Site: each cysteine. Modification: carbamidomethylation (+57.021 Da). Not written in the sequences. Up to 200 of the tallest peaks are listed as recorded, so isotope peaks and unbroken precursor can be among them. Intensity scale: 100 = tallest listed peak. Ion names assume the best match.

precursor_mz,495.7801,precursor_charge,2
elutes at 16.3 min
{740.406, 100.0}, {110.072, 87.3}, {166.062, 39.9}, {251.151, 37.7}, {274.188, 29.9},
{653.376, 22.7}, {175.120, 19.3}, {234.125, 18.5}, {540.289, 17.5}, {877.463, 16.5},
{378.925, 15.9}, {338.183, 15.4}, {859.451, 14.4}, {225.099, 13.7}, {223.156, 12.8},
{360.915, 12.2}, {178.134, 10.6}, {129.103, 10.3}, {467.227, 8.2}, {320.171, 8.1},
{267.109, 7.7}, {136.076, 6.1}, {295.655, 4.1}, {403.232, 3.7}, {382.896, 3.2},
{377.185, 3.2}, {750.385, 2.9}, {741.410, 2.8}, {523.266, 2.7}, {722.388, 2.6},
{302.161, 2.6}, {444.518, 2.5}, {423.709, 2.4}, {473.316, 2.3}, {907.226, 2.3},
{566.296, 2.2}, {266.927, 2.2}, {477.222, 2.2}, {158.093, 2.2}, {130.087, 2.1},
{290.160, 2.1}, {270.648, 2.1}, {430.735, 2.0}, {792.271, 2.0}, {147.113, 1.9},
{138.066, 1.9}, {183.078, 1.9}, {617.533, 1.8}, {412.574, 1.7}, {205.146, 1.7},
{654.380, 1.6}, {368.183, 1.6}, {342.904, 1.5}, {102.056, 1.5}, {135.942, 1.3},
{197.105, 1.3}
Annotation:
y1 175.120
y2 274.188
y3 403.232
y4 540.289
y4^2+ 270.648
y5 653.376
y6 740.406
y7 877.463
b2 251.151
b3 338.183
y1-NH3 158.093
y4-NH3 523.266
y7-H2O 859.451
b3-H2O 320.171
a2 223.156
HS-CO internal 197.105
HS internal 225.099
HE internal 267.109
SIHE internal 467.227
imm E 102.056
imm H 110.072
y5 M+1 654.380
y6 M+1 741.410
Candidates:
1. IHSIHEVR [99%]
PTMs: none; Elemental formula: C43H71N15O12; Theoretical neutral mass: 989.5407 Da; Mass error: +5.0 ppm; Intensity explained: 71%; From protein: Elongation factor G (fusA, A0AA87NRK8); Protein positions: 35-42

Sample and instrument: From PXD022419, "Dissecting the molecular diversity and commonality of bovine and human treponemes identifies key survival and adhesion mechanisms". Experimental condition: material: cell pellet. Peptides were produced with trypsin as the protease. Mass spectrometer used: Q Exactive.